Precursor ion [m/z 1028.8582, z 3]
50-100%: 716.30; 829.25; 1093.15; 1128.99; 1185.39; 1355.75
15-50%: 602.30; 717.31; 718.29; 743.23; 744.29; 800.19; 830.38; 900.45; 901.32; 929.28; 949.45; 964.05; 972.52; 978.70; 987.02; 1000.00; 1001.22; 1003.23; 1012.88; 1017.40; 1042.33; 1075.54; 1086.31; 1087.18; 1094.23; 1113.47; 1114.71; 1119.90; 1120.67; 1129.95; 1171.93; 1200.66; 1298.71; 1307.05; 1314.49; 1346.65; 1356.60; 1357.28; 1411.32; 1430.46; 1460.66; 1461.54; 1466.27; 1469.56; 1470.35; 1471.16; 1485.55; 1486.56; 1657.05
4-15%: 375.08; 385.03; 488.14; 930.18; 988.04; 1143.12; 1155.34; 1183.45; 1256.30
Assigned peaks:
ion	m/z
y6	716.30
b23 2+	1128.99
y7	829.25
b27 2+	1355.75
b22 2+	1093.15
b24 2+	1185.39
b7 or b15 2+	743.23
b20 2+	1000.00
b11	1113.47
y8	900.45
y6 M+1	717.31
b8 or y15 2+	800.19
y7 M+1	830.38
b12	1200.66
y23 2+	1171.93
y5	602.30
y10	1086.31
b27-H2O 2+	1346.65
y8 M+1	901.32
b9	929.28
b28-H2O 2+	1411.32
b15	1485.55
y26 2+	1307.05
y10 M+1	1087.18
b29-H2O 2+	1460.66
b29 2+	1469.56
y12	1314.49
b15 M+1	1486.56
b10	1042.33
b9 M+1	930.18
b3	385.03
y22 2+	1143.12
y4	488.14
y3	375.08
Ranked matches:
1) [Carbamidomethyl]-LTLSGDVGELASGDLGLDDLDAALNNLEVK: 0.70
Neutral mass: 3083.553 Da

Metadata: The digestion used trypsin. The peptide ions were fragmented by CID. Fragment masses are of low resolution, good to about 0.5 m/z.